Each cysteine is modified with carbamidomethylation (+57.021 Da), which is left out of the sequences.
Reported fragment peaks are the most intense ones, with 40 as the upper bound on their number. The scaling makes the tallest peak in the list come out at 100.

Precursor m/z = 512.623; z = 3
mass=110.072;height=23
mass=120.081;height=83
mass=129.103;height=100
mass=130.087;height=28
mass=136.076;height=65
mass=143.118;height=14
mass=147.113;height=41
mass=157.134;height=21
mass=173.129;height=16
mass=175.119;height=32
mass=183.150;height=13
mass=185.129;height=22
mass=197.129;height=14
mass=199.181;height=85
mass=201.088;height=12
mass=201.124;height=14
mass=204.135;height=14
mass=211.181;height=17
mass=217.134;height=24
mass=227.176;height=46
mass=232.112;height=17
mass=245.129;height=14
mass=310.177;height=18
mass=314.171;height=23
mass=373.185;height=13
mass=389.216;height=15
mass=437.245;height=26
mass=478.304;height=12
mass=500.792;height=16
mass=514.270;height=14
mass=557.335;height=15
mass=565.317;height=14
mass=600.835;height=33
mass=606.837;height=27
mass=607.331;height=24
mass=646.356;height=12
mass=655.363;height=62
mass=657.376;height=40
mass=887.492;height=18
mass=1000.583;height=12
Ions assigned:
imm F 120.081
y1-H2O 129.103
y1-NH3 130.087
imm Y 136.076
y1 147.113
y2 310.177
internal-PFQ 373.185
y10+++ 437.245
y9++ 606.837
y10-H2O++ 646.356
y10++ 655.363
Top hit: (+42.01)-ALPFQKELEKYK (highly likely)
Backbone bonds with an ion: 4 of 11; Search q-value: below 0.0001; Source protein: Tropomodulin-2 (TMOD2, Q9NZR1); Stretches of unproven order: A1-L2, F4-K10

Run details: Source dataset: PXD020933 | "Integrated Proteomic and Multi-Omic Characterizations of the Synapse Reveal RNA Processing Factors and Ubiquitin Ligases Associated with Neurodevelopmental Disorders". Organisms in this study: Homo sapiens and Mus musculus. The study maps the composition of the excitatory synapse by proteomics of postsynaptic density (PSD) preparations from human iPSC-derived induced neurons and third-trimester fetal human cortex. It also maps the interactors of the neurodevelopmental disorder proteins CUL3 and DDX3X by immunoprecipitation from adult mouse cortex, with IgG as control. Sample details: strain: hiPSC-derived induced neurons; material: induced neurons; time: 3 weeks; extract: postsynaptic density fraction. Digested with trypsin. Precursors were fragmented using HCD; instrument: Q Exactive.